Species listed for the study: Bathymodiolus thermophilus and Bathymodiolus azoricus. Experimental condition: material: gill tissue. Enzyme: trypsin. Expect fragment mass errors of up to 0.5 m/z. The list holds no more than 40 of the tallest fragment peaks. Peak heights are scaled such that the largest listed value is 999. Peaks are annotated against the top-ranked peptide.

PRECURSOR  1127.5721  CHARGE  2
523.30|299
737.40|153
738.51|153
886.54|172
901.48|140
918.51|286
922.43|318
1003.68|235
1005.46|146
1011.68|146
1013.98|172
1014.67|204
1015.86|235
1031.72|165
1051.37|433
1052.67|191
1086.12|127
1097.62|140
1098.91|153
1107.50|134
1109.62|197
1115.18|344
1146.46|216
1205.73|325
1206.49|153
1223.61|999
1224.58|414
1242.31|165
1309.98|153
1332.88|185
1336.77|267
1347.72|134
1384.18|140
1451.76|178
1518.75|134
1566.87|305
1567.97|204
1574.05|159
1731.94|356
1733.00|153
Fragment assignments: 523.30 y4, 737.40 y6, 922.43 y8, 1051.37 y9, 1223.61 y11, 1336.77 y12, 1451.76 y13, 1566.87 y14, 918.51 b8, 1031.72 b9, 1731.94 b16, 901.48 b8-NH3, 1014.67 b9-NH3, 1003.68 a9, 1224.58 y11 M+1, 1567.97 y14 M+1, 1733.00 b16 M+1
Best hit: VLNFTLDDITAENATLSNFR
Est. probability: 90%
Mods: none; Chemical formula: C99H156N26O34; Calculated mass: 2253.1277 Da; Matched intensity: 56%; Neutral mass: 2253.130 Da; Order not shown by the fragments: V1-L6, T10-A11, N13-A14, T15-L16, S17-R20